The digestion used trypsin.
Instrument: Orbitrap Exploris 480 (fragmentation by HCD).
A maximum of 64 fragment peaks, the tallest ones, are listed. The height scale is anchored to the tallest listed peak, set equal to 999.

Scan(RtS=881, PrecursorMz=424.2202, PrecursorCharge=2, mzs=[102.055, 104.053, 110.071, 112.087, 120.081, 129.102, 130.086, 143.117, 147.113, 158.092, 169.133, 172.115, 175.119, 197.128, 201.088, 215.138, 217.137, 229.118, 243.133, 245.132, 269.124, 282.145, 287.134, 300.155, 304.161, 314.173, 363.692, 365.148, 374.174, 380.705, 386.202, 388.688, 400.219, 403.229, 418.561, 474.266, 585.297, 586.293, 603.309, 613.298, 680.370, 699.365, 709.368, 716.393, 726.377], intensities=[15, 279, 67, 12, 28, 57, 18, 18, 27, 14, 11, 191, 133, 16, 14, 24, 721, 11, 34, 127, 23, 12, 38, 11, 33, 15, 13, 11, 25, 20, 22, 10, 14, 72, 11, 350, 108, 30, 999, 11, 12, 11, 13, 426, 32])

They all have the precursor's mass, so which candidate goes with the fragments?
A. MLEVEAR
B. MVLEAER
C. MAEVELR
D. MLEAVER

D

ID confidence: near certain, 99%
Interpreted peaks: y5 = 603.31, a2 = 217.14, y6 = 716.39, y4 = 474.27, immonium M = 104.05, y1 = 175.12, b2 = 245.13, y5-H2O = 585.30, y3 = 403.23, y2-NH3 = 287.13, int LE = 243.13, y2 = 304.16, b3 = 374.17, int LE-CO = 215.14, y3-NH3 = 386.20, int LEA = 314.17, immonium E = 102.06, int EA = 201.09, y1-NH3 = 158.09, int EAV-H2O = 282.15, immonium R-NH3 = 112.09, int VE = 229.12, y6-NH3 = 699.37, int EAV = 300.16